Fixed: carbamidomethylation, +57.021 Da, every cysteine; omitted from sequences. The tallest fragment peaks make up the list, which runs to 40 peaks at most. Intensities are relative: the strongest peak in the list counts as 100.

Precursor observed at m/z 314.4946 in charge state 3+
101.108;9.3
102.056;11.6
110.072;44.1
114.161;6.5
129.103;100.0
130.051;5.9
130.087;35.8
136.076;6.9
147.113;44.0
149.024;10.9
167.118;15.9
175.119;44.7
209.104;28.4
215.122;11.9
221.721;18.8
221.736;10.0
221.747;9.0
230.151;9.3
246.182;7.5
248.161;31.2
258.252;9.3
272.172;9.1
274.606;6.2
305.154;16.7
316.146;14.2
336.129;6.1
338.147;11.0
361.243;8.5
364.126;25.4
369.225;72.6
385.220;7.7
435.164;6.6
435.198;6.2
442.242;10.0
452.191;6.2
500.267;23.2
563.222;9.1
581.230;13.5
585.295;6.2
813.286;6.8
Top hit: AHENEITK [very high]
Mods: none | Molecular formula: C39H64N12O15 | Monoisotopic mass: 940.4614 Da | Precursor error: +0.6 ppm | Intensity explained: 50% | Taxon: Homo sapiens | Observed mass: 940.462 Da
Fragment ions:
147.11  y(1)
248.16  y(2)
361.24  y(3)
209.10  b(2)
338.15  b(3)
452.19  b(4)
581.23  b(5)
129.10  y(1)-H2O
130.09  y(1)-NH3
230.15  y(2)-H2O
435.16  b(4)-NH3
563.22  b(5)-H2O
101.11  Imm-K
102.06  Imm-E
110.07  Imm-H

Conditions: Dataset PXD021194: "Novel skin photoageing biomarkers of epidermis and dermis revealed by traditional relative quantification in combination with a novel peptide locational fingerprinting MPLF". Taxonomy: Homo sapiens. Peptides were produced with trypsin as the protease. Instrument of acquisition: Q Exactive.